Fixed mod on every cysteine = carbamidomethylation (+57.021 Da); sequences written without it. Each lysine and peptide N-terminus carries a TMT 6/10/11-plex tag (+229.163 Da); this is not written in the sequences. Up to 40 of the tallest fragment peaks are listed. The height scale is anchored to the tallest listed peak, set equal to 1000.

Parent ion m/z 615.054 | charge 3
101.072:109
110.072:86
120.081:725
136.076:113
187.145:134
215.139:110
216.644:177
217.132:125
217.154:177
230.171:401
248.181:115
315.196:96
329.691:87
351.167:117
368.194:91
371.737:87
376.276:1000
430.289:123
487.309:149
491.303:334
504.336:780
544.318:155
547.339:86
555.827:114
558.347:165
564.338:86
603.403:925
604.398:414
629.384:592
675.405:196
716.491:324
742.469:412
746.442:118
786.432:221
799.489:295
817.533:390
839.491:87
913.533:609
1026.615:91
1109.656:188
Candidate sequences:
- LSQALGNITIVQK - 99%
PTMs: only the fixed ones; Monoisotopic mass: 1842.1344 Da; Share of listed intensity explained: 64%; Bonds covered: 11 of 12; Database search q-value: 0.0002; Residues the ladder does not order: L1-S2
Annotated peaks:
376.276  y1
603.403  y3
504.336  y2
913.533  b7
629.384  b4
742.469  b5
230.171  tag ion
817.533  y5
716.491  y4
799.489  b6
1109.656  b9-H2O
558.347  b3
487.309  y2-NH3
187.145  internal IT-CO
430.289  b2
215.139  internal IT
101.072  imm Q
1026.615  b8

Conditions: The sample is from Rattus norvegicus. Conditions of this sample: material: adenohypophysis; multiplexed conditions: negative control and GnRH (gonadorelin) treated. Proteins were cut into peptides with trypsin. Note that the data were acquired on Q Exactive HF with HCD fragmentation.